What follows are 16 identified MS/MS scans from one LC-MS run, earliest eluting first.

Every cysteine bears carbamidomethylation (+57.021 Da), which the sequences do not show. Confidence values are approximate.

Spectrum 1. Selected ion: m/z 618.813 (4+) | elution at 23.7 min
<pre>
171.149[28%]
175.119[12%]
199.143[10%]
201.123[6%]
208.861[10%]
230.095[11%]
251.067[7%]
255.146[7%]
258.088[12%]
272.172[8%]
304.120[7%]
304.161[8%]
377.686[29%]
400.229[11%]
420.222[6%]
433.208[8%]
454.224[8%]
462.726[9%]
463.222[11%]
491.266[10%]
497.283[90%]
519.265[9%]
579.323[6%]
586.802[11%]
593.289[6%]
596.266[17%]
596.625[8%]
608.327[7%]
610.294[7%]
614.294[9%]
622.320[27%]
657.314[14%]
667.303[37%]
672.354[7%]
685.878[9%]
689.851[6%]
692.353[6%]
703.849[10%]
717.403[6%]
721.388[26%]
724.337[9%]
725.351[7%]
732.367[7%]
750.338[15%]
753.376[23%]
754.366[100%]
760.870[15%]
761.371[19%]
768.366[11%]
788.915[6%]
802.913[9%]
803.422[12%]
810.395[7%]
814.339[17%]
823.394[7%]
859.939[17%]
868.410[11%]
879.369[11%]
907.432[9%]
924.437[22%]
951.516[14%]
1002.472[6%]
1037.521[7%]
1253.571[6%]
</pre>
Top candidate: VVGPIGGHPHPGPPAAYNPCPQPR
Match probability: 0.99
Competing matches: none
Elemental formula: C111H166N34O29S
What each peak is: 171.149: a2; 175.119: y1; 199.143: b2; 230.095: PC-CO internal; 255.146: y2-NH3; 258.088: PC internal; 272.172: y2; 377.686: y6^2; 400.229: y3; 420.222: PGPPA internal; 497.283: y4; 614.294: PPAAYN internal; 657.314: y5; 685.878: b15^2; 717.403: b8; 721.388: b16^2; 754.366: y6; 761.371: y14^2; 802.913: b17^2; 803.422: b17^2 iso1; 859.939: b18^2; 868.410: y7; 951.516: b10; 1253.571: y11-NH3
Further peaks fit a co-eluting peptide: KHEAIETDIM[+15.9949]AYEER, charge 3, m/z 617.62; its peaks: 304.161: y2; 579.323: b5; 596.266: y4; 667.303: y5; 814.339: y6; 924.437: b8; 1037.521: b9

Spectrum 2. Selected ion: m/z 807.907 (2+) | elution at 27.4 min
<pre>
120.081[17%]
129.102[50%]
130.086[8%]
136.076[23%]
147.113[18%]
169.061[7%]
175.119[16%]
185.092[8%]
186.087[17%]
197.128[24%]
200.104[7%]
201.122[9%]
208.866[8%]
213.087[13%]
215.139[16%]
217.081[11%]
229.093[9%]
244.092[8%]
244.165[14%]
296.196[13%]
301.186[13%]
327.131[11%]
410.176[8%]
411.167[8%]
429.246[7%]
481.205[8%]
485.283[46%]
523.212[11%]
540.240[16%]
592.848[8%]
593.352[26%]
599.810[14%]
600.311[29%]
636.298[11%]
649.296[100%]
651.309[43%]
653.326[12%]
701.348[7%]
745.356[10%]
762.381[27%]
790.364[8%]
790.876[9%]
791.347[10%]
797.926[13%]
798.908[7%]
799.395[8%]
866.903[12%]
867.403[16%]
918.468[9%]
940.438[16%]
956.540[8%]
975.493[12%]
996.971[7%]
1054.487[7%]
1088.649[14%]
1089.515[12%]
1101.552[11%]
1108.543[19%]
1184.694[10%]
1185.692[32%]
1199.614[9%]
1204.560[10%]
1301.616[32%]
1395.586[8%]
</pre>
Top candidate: LTVPDNGGVIPASCSK
Match probability: 0.90
Competing matches: none
Elemental formula: C68H115N19O24S
What each peak is: 129.102: y1-H2O; 130.086: y1-NH3; 147.113: y1; 197.128: b2-H2O; 215.139: b2; 229.093: NGG internal; 296.196: b3-H2O; 327.131: PDN internal; 481.205: y4; 540.240: PDNGGV internal; 649.296: y6; 651.309: y13^2; 745.356: y7-NH3; 762.381: y7; 798.908: precursor-H2O^2; 799.395: precursor-NH3^2; 918.468: y9; 975.493: y10; 1204.560: y12; 1301.616: y13

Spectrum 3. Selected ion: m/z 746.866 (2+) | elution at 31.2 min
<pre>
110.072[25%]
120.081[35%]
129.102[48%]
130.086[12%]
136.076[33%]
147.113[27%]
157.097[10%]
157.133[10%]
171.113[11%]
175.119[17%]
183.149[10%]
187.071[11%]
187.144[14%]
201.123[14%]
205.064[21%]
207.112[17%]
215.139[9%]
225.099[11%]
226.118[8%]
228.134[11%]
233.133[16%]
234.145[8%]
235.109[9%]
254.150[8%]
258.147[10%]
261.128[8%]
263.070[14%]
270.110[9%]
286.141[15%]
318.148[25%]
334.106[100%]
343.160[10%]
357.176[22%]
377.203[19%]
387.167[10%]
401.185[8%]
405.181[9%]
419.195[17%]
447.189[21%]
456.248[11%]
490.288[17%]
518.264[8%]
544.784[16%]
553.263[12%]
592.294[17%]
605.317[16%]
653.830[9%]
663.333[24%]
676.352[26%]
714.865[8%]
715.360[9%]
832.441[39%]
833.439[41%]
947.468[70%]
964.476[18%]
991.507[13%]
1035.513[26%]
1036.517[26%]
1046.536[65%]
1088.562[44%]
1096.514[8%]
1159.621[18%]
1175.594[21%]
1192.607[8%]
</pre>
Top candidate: M[+15.9949]GLSPPEVIGGYEK
Match probability: 0.90
Competing matches: none
Elemental formula: C66H105N15O22S
What each peak is: 129.102: y1-H2O; 130.086: y1-NH3; 136.076: imm Y; 147.113: y1; 205.064: b2; 228.134: IGG internal; 254.150: b3-CH4SO; 258.147: y2-H2O; 318.148: b3; 387.167: b4-H2O; 405.181: b4; 544.784: y10^2; 553.263: y5; 991.507: y9; 1036.517: b11-H2O; 1088.562: y10; 1175.594: y11

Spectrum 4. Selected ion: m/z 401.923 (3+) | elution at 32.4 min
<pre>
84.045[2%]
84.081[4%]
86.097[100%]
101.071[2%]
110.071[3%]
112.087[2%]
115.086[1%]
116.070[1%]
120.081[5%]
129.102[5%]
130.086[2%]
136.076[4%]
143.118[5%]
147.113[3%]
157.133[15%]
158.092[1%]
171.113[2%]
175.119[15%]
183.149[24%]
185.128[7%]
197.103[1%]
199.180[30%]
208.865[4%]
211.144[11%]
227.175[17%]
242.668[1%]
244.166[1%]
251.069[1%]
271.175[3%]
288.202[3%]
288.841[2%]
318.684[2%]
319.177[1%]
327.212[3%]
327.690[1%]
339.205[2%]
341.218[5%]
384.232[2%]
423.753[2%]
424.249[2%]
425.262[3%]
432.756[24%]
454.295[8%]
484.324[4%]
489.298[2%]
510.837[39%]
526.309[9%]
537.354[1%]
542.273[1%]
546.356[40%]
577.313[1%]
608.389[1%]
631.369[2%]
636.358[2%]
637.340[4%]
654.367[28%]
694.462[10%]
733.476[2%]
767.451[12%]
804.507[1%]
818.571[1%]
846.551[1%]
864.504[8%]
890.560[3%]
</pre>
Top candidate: LLIPIQTHIR
Match probability: 0.99
Competing matches: none
Elemental formula: C56H98N16O13
What each peak is: 84.045: imm Q-NH3; 86.097: imm L/I; 101.071: imm Q; 110.071: imm H; 112.087: imm R-NH3; 158.092: y1-NH3; 175.119: y1; 183.149: IP-CO internal; 199.180: a2; 211.144: IP internal; 227.175: b2; 271.175: y2-NH3; 288.202: y2; 288.841: y7^3; 318.684: y5-H2O^2; 319.177: y5-NH3^2; 327.690: y5^2; 339.205: PIQ internal; 384.232: y6^2; 423.753: y7-H2O^2; 425.262: y3; 432.756: y7^2; 489.298: y8^2; 526.309: y4; 636.358: y5-H2O; 637.340: y5-NH3; 654.367: y5; 767.451: y6; 864.504: y7

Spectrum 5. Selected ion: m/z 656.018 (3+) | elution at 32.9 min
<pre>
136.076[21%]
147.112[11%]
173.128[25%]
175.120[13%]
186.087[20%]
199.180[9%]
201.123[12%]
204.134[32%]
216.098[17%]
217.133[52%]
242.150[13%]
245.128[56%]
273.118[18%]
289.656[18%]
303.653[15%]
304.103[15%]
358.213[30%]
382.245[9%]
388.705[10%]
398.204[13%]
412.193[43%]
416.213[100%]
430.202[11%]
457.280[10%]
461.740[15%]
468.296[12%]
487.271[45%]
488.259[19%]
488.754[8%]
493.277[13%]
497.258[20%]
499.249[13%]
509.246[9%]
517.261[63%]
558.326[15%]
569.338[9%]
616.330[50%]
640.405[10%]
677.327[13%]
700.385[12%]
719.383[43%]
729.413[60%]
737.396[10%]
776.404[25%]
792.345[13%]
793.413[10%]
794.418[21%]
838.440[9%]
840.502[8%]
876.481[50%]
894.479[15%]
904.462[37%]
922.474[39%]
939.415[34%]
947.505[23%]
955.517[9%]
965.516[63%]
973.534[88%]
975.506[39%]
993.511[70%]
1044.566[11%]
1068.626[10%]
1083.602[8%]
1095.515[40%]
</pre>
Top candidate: ESGRPPLGQAPFLVTPDGK
Match probability: 0.99
Competing matches: none
Elemental formula: C88H140N24O27
What each peak is: 147.112: y1; 173.128: VT-CO internal; 186.087: GQ internal; 201.123: VT internal; 204.134: y2; 217.133: PF-CO internal; 245.128: PF internal; 303.653: b6-H2O^2; 358.213: PFL internal; 388.705: b8-H2O^2; 398.204: y4-H2O; 412.193: b4-H2O; 416.213: y4; 430.202: b4; 457.280: PFLV internal; 461.740: b9^2; 487.271: y9^2; 493.277: PPLGQ internal; 497.258: b10^2; 499.249: y5-H2O; 509.246: b5-H2O; 517.261: y5; 558.326: PFLVT internal; 616.330: y6; 719.383: b7-H2O; 729.413: y7; 737.396: b7; 776.404: b8-H2O; 794.418: b8; 876.481: y8; 894.479: a9; 904.462: b9-H2O; 922.474: b9; 955.517: y9-H2O; 965.516: a10; 973.534: y9; 975.506: b10-H2O; 993.511: b10; 1044.566: y10

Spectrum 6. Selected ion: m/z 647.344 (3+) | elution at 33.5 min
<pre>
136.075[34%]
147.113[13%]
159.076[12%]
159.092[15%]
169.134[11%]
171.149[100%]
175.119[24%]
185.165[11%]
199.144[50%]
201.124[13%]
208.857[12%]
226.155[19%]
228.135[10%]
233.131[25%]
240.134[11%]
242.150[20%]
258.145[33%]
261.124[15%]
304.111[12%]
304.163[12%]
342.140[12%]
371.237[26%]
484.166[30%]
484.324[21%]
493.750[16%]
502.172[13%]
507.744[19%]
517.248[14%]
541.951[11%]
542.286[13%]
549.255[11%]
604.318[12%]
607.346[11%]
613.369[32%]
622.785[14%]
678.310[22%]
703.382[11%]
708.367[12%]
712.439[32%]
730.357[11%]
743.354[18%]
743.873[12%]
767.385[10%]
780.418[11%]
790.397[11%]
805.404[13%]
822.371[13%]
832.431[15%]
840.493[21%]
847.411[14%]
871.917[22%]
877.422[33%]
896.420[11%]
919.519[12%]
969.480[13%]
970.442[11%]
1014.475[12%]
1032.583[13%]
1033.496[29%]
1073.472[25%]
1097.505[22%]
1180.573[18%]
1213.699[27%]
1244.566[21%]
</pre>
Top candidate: QEEDPKPYLQVELPVR
Match probability: 0.99
Competing matches: none
Elemental formula: C87H138N22O28
What each peak is: 136.075: imm Y; 175.119: y1; 371.237: y3; 484.166: b4-H2O; 484.324: y4; 502.172: b4; 607.346: y10^2; 613.369: y5; 712.439: y6; 840.493: y7; 1213.699: y10

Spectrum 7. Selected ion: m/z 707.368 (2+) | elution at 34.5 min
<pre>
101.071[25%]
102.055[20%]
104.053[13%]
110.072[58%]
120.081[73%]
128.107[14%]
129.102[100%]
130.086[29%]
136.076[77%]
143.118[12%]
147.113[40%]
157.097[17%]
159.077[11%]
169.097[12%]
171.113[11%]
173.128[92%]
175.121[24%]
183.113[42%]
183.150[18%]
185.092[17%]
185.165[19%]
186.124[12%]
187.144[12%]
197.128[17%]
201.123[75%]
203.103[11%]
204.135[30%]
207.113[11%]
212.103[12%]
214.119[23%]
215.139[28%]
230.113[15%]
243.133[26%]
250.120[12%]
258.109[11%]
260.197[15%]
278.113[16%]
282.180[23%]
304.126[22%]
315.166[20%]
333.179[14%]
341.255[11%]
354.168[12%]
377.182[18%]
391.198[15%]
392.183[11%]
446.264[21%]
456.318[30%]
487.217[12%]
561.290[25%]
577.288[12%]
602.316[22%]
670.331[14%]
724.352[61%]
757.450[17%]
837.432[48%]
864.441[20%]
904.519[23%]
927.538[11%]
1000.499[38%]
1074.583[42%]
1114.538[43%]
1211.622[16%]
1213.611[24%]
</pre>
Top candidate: TTSGYFSVDPVLK
Match probability: 0.99
Competing matches: none
Elemental formula: C65H100N14O21
What each peak is: 120.081: imm F; 129.102: y1-H2O; 130.086: y1-NH3; 136.076: imm Y; 147.113: y1; 185.092: b2-H2O; 203.103: b2; 260.197: y2; 341.255: y3-H2O; 456.318: y4; 757.450: y7; 904.519: y8; 1211.622: y11

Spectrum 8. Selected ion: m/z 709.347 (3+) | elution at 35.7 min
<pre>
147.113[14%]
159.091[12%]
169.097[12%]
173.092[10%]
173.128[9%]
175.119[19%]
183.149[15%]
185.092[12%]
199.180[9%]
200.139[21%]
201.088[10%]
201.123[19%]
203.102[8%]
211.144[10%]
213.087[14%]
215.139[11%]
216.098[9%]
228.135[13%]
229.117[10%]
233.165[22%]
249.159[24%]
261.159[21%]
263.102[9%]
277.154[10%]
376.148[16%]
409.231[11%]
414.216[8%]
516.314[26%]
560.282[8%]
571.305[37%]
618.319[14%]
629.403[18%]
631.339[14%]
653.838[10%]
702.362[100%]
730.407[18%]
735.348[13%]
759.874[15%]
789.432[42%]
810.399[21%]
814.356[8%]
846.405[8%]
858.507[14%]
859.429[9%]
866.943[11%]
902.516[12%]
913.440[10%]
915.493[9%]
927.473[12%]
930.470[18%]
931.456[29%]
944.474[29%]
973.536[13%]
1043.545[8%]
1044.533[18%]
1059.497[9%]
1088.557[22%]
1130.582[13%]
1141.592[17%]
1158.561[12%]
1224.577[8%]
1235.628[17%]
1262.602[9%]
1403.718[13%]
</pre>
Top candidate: ETYLTDPAFDDKVDEIVR
Match probability: 0.99
Competing matches: none
Elemental formula: C94H144N22O34
What each peak is: 175.119: y1; 203.102: a2; 213.087: b2-H2O; 376.148: b3-H2O; 516.314: y4; 618.319: y10^2; 631.339: y5; 653.838: y11^2; 702.362: y12^2; 730.407: y6; 759.874: y13^2; 810.399: y14^2; 858.507: y7; 866.943: y15^2; 973.536: y8; 1088.557: y9; 1235.628: y10; 1403.718: y12

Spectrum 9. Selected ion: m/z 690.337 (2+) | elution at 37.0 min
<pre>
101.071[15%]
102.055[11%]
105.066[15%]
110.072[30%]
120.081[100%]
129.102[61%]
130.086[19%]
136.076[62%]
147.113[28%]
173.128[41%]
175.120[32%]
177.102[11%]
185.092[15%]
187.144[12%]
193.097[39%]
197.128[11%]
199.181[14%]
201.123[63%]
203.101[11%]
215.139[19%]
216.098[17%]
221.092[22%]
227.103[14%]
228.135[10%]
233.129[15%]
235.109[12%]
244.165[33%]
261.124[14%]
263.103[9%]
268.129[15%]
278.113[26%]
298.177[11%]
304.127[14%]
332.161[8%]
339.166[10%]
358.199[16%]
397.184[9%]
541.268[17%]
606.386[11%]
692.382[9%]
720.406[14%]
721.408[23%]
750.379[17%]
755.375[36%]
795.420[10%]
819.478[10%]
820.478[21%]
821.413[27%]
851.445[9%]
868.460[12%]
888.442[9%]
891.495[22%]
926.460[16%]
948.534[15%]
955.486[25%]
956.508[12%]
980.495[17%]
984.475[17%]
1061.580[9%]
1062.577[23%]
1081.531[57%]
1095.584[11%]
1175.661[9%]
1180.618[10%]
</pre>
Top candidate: GYGFSLGGSM[+15.9949]FIK
Match probability: 0.99
Competing matches: none
Elemental formula: C64H94N14O18S
What each peak is: 120.081: imm F; 129.102: y1-H2O; 130.086: y1-NH3; 136.076: imm Y; 147.113: y1; 193.097: a2; 221.092: b2; 228.135: LGG internal; 278.113: b3; 755.375: y7; 868.460: y8; 891.495: y9-CH4SO; 955.486: y9; 1095.584: y11-CH4SO

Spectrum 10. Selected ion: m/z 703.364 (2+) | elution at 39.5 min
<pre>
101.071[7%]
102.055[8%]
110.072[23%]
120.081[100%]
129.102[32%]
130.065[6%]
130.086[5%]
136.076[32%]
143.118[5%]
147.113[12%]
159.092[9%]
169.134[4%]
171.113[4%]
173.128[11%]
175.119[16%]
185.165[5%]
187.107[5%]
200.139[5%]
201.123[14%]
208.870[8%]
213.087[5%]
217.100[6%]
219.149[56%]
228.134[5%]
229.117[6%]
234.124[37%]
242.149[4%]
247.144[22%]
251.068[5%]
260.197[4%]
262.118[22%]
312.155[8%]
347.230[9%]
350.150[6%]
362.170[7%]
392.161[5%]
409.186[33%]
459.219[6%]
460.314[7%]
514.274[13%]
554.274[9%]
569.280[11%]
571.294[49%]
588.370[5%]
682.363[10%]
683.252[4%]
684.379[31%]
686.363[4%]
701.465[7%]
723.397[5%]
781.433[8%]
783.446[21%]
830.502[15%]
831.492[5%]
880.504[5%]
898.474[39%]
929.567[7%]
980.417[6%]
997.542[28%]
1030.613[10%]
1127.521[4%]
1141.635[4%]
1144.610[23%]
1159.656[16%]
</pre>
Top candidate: NFFVDVLGPNQR
Match probability: 0.99
Competing matches: none
Elemental formula: C64H96N18O18
What each peak is: 101.071: imm Q; 120.081: imm F; 143.118: LG-CO internal; 171.113: LG internal; 175.119: y1; 219.149: FV-CO internal; 234.124: a2; 247.144: FV internal; 262.118: b2; 362.170: FVD internal; 392.161: b3-NH3; 409.186: b3; 514.274: y4; 571.294: y5; 684.379: y6; 783.446: y7; 898.474: y8; 997.542: y9; 1144.610: y10

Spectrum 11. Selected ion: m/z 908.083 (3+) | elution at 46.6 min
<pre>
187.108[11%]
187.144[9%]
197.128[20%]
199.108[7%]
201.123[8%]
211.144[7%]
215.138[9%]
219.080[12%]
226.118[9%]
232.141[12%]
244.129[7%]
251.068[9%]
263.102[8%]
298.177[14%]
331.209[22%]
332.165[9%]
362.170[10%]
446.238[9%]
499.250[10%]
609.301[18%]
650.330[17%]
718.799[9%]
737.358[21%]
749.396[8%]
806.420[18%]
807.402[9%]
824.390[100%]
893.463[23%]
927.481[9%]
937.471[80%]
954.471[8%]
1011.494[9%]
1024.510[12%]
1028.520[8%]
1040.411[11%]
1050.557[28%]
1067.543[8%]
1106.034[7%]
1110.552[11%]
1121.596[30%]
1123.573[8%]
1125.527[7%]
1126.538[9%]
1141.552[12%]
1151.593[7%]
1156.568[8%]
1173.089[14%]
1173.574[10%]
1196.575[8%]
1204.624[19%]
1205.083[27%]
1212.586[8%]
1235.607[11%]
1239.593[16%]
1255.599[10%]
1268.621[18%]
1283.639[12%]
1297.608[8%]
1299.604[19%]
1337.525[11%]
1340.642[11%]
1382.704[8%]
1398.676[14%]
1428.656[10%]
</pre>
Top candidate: SVGADNYDAM[+15.9949]LDSVM[+15.9949]ALISQYDVGR
Match probability: 0.99
Competing matches: none
Elemental formula: C114H180N30O43S2
What each peak is: 187.108: b2; 201.123: IS internal; 219.080: AM[+15.9949] internal; 226.118: b3-H2O; 232.141: y2; 244.129: b3; 331.209: y3; 332.165: AM[+15.9949]L internal; 446.238: y4; 609.301: y5; 737.358: y6; 824.390: y7; 937.471: y8; 1050.557: y9; 1121.596: y10; 1268.621: y11; 1337.525: b13-H2O

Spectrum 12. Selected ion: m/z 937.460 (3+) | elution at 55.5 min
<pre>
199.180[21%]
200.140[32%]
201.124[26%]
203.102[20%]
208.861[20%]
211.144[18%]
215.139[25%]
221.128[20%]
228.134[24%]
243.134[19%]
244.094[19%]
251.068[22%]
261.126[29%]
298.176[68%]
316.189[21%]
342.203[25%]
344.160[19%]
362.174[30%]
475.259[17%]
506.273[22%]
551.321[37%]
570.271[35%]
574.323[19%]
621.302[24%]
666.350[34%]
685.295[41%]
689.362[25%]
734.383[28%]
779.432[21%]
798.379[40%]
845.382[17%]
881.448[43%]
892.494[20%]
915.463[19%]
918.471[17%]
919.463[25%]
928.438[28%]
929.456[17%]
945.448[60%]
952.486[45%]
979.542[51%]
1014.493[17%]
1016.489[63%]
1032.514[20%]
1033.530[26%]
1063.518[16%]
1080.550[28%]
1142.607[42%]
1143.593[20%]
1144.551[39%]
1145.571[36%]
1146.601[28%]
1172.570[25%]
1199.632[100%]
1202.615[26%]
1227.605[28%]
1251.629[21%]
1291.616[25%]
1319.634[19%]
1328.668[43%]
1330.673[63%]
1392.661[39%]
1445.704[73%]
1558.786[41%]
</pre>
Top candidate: LM[+15.9949]TIVDPNNTGFVTFQAFLDFM[+15.9949]TR
Match probability: 0.90
Competing matches: none
Elemental formula: C127H192N30O38S2
What each peak is: 203.102: y3-H2O^2; 261.126: b2; 298.176: b3-CH4SO; 344.160: b3-H2O; 362.174: b3; 475.259: b4; 506.273: y4-CH4SO; 570.271: y4; 574.323: b5; 621.302: y5-CH4SO; 685.295: y5; 689.362: b6; 734.383: y6-CH4SO; 798.379: y6; 881.448: y7-CH4SO; 928.438: y7-NH3; 945.448: y7; 952.486: y8-CH4SO; 1014.493: b9; 1016.489: y8; 1080.550: y9-CH4SO; 1144.551: y9; 1172.570: b11; 1291.616: y10; 1319.634: b12; 1328.668: y11-CH4SO; 1392.661: y11

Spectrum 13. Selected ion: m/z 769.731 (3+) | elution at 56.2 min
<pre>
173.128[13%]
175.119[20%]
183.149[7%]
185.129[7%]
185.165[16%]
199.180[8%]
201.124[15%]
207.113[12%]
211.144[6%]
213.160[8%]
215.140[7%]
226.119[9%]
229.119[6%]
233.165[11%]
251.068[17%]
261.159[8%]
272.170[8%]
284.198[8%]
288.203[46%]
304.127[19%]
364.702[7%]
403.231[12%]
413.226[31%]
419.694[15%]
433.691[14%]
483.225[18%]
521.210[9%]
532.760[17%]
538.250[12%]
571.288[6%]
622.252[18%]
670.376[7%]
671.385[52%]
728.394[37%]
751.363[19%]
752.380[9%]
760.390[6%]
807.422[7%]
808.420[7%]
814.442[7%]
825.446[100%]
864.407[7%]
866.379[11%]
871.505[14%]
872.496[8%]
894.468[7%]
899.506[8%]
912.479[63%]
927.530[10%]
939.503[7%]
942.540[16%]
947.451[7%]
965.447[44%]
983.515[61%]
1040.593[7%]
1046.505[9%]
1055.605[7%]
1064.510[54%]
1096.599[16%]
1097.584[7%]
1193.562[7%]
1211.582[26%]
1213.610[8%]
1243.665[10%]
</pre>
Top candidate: TPEFM[+15.9949]PFVVFIASPPIDDLR
Match probability: 0.98
Competing matches: none
Elemental formula: C109H163N23O30S
What each peak is: 175.119: y1; 183.149: PI-CO internal; 185.129: IA internal; 201.124: ID-CO internal; 211.144: PI internal; 229.119: ID internal; 233.165: FI-CO internal; 261.159: FI internal; 288.203: y2; 364.702: y6^2; 403.231: y3; 413.226: y7^2; 521.210: PEFM[+15.9949] internal; 538.250: PPIDD internal; 622.252: b5; 728.394: y6; 808.420: y7-NH3; 825.446: y7; 866.379: b7; 894.468: y8-H2O; 912.479: y8; 965.447: b8; 983.515: y9; 1046.505: b9-H2O; 1064.510: b9; 1096.599: y10; 1193.562: b10-H2O; 1211.582: b10; 1243.665: y11

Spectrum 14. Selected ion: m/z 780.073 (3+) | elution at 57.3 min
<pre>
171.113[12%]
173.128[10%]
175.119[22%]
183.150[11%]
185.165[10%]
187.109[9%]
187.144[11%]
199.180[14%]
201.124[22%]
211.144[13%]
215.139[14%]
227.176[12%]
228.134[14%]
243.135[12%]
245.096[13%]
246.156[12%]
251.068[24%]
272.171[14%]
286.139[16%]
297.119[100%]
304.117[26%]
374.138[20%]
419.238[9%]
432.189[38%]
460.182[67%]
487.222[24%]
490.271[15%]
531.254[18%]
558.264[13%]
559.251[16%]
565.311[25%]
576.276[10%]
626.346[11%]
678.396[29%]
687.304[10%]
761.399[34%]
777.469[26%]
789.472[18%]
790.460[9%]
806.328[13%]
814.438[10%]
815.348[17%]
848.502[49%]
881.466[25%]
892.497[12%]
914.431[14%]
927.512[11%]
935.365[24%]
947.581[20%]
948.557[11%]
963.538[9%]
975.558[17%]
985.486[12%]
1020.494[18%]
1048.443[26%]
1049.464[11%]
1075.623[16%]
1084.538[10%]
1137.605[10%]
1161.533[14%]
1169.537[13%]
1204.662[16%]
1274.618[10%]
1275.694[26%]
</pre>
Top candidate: AVDVGAIPELVLLLEDDNTDAR
Match probability: 0.99
Competing matches: none
Elemental formula: C101H168N26O37
What each peak is: 171.113: b2; 175.119: y1; 246.156: y2; 286.139: b3; 558.264: y5-H2O; 559.251: y5-NH3; 576.276: y5; 626.346: b7; 806.328: y7; 935.365: y8; 1048.443: y9; 1084.538: y20^2; 1161.533: y10; 1274.618: y11
Further peaks fit a co-eluting peptide: QGQYVPM[+15.9949]EIAEQVAVIYAGVR, charge 3, m/z 779.74; its peaks: 565.311: y5; 678.396: y6; 848.502: y8; 1075.623: y10; 1204.662: y11

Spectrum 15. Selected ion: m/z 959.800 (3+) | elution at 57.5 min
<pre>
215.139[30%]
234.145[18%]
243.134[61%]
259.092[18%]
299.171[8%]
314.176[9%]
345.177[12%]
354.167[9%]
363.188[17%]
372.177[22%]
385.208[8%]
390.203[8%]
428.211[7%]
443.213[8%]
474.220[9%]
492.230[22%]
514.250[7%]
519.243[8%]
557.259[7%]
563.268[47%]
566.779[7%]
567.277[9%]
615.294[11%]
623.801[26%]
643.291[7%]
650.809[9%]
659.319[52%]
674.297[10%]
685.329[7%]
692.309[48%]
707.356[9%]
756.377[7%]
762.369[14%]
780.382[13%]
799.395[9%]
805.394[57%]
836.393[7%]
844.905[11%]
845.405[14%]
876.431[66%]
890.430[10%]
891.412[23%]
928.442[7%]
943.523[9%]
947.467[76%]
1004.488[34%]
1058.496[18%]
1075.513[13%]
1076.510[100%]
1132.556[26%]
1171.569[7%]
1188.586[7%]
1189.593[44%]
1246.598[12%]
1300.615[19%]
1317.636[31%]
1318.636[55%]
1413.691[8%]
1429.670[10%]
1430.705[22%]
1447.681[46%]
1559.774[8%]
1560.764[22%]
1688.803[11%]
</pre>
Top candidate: LEFEKDELQNALEEIEAALEAEESK
Match probability: 0.99
Competing matches: none
Elemental formula: C124H197N29O49
What each peak is: 215.139: a2; 234.145: y2; 243.134: b2; 259.092: EE internal; 299.171: NAL internal; 345.177: y3-H2O; 354.167: LEE-H2O internal; 363.188: y3; 372.177: LEE internal; 385.208: IEAA internal; 390.203: b3; 428.211: NALE internal; 443.213: ALEE internal; 474.220: y4-H2O; 492.230: y4; 519.243: b4; 563.268: y5; 566.779: b9^2; 567.277: b9^2 iso1; 615.294: b10-NH3^2; 623.801: b10^2; 650.809: b11-NH3^2; 659.319: b11^2; 674.297: y6-H2O; 692.309: y6; 762.369: b6; 780.382: b13^2; 805.394: y7; 836.393: b14-NH3^2; 844.905: b14^2; 845.405: b14^2 iso1; 876.431: y8; 891.412: b7; 928.442: y17-H2O^2; 947.467: y9; 1004.488: b8; 1058.496: y10-H2O; 1076.510: y10; 1132.556: b9; 1189.593: y11; 1246.598: b10; 1300.615: b11-NH3; 1317.636: b11; 1318.636: y12; 1413.691: b12-NH3; 1429.670: y13-H2O; 1430.705: b12; 1447.681: y13; 1560.764: y14; 1688.803: b14

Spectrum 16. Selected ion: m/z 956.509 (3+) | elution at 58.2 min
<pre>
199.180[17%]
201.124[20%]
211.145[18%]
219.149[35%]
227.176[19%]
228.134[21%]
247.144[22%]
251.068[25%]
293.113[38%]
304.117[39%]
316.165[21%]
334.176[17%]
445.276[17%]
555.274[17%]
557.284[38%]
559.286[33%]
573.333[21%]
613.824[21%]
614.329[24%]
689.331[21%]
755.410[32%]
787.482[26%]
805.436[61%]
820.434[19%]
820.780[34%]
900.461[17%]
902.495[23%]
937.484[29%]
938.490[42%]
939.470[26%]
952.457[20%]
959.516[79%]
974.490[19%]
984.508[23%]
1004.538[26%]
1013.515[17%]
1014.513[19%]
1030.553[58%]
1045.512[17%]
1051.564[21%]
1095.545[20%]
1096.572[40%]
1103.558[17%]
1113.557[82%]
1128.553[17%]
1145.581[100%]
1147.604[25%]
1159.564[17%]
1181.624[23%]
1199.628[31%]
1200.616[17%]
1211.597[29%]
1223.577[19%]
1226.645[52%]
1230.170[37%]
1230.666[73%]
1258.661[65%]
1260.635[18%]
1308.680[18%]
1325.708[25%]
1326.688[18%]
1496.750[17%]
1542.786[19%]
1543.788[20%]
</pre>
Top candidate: LPSNFPVTQELVGNLLDAGDTLQNAIK
Match probability: 0.98
Competing matches: none
Elemental formula: C127H207N33O42
What each peak is: 199.180: LL-CO internal; 201.124: VT internal; 211.145: b2; 227.176: LL internal; 228.134: NL internal; 445.276: y4; 555.274: PVTQE internal; 559.286: b5; 573.333: y5; 755.410: b7; 902.495: y8; 959.516: y9; 984.508: b9; 1013.515: y10-NH3; 1014.513: y10-NH3 iso1; 1030.553: y10; 1095.545: b10-H2O; 1113.557: b10; 1128.553: y11-NH3; 1145.581: y11; 1226.645: b11; 1258.661: y12; 1308.680: b12-NH3; 1325.708: b12

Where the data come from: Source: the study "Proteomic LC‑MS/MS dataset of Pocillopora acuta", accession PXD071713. This one is from Pocillopora acuta. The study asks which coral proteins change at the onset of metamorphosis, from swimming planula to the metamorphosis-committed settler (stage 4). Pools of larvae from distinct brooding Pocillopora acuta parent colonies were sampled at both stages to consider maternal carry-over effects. Conditions of this sample: material: whole larvae (pool of 10); time: stage 4 settler. Protein digestion was performed with trypsin. Fragment spectra were generated by HCD and measured on Q Exactive HF.